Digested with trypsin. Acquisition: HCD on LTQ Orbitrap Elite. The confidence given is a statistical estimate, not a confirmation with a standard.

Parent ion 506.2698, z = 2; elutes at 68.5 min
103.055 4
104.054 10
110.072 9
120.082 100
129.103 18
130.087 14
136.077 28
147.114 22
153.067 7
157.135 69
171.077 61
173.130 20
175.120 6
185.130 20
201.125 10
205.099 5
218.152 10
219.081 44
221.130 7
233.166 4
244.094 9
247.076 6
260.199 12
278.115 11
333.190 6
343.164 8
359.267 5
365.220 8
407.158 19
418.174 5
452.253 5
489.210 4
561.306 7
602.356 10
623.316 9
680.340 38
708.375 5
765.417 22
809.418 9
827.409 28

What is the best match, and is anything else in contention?
ALFGGNSFAK [confident]

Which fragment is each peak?
147.11: y1, 218.15: y2, 365.22: y3, 452.25: y4, 623.32: y6, 680.34: y7, 827.41: y8, 185.13: b2, 129.10: y1-H2O, 130.09: y1-NH3, 201.13: y2-NH3, 157.14: a2, 205.10: int. FG, 120.08: imm(F)

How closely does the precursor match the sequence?
That is an error of +6.4 ppm, since the calculated m/z is 506.2665.

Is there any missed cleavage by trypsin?
Count: 0.

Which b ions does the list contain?
b2.

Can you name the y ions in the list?
y1, y2, y3, y4, y6, y7 and y8.